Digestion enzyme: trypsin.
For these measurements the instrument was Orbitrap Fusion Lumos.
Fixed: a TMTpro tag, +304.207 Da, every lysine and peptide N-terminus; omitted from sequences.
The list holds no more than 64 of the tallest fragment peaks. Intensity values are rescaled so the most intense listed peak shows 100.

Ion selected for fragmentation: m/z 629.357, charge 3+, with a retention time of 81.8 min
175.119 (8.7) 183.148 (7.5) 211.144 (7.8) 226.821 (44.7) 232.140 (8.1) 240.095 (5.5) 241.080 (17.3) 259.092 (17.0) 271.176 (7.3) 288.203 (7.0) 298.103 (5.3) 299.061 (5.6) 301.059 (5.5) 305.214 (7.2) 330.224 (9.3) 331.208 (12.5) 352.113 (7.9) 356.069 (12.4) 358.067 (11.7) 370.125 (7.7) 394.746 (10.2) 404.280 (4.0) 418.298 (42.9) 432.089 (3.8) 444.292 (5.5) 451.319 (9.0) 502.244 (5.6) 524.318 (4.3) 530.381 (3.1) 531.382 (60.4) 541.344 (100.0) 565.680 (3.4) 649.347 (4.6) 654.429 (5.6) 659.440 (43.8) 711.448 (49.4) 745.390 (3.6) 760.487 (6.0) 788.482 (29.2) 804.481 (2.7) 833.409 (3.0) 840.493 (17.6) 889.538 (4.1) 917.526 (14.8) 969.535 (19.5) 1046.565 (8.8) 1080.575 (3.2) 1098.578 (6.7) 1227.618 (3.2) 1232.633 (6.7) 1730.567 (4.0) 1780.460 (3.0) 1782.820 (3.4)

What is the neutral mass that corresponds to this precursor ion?
The calculation (m/z − 1.00728) × 3 returns 1885.049 Da.

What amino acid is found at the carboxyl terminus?
Arginine [R].

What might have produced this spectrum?
LLQEEEEGLPLVGR
Conf.: 0.99

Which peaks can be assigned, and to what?
175.119 is y1; 232.140 is y2; 331.208 is y3; 444.292 is y4; 541.344 is y5; 271.176 is y5²⁺; 654.429 is y6; 711.448 is y7; 840.493 is y8; 969.535 is y9; 1098.578 is y10; 1227.618 is y11; 418.298 is b1; 531.382 is b2; 659.440 is b3; 788.482 is b4; 917.526 is b5; 1046.565 is b6; 1232.633 is b8; 524.318 is y5-NH3; 1080.575 is y10-H2O; 760.487 is a4; 183.148 is int LP-CO; 211.144 is int LP; 241.080 is int EE-H2O; 259.092 is int EE; 305.214 is whole tag